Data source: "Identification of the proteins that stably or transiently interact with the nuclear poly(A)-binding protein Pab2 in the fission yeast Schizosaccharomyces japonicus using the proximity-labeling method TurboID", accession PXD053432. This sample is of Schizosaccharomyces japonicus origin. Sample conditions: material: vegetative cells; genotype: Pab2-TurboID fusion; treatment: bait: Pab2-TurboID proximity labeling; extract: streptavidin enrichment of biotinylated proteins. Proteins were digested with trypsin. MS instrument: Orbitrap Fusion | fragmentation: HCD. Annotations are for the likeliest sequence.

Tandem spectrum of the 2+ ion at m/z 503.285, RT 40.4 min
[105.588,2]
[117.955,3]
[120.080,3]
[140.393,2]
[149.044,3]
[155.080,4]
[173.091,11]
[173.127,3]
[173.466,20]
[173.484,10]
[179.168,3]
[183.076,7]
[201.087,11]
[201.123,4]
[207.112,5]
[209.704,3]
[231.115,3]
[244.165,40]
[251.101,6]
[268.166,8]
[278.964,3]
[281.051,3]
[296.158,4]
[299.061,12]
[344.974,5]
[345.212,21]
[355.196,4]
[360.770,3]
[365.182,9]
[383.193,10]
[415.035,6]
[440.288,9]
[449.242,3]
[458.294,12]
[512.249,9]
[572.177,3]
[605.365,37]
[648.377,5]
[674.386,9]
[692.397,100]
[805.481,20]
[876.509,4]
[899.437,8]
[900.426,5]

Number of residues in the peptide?
9 residues in total.

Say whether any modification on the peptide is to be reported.
Modifications to report: none.

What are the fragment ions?
244.165 = y2+, 345.212 = y3+, 458.294 = y4+, 605.365 = y5+, 692.397 = y6+, 805.481 = y7+, 876.509 = y8+, 201.087 = b2+, 440.288 = y4-H2O+, 674.386 = y6-H2O+, 183.076 = b2-H2O+, 296.158 = b3-H2O+, 383.193 = b4-H2O+, 173.091 = a2+, 173.127 = int. IS-CO, 201.123 = int. IS, 449.242 = int. SFLT, 120.080 = immonium F

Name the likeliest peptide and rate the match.
EAISFLTPK (0.99)